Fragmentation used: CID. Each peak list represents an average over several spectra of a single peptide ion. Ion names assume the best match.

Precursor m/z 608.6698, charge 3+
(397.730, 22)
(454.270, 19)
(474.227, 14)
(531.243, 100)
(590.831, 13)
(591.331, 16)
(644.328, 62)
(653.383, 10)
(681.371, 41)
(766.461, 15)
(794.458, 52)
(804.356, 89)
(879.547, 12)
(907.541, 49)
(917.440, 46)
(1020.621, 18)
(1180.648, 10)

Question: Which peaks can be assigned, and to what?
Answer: 474.227 -> y4+ | 531.243 -> y5+ | 644.328 -> y6+ | 804.356 -> y7+ | 917.440 -> y8+ | 681.371 -> b5+ | 794.458 -> b6+ | 397.730 -> b6++ | 907.541 -> b7+ | 454.270 -> b7++ | 1020.621 -> b8+ | 1180.648 -> b9+ | 590.831 -> b9++ | 653.383 -> a5+ | 766.461 -> a6+ | 879.547 -> a7+ | 591.331 -> b9++ 13C

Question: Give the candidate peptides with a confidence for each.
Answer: LRPWQLLLC[Carbamidomethyl]LGSPDR
Confidence in the match: near certain

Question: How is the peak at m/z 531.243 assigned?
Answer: Peak at m/z 531.243, assigned y5+: the last 5 residues (GSPDR), charge 1+.

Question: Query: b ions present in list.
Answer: b5, b6, b7, b8 and b9.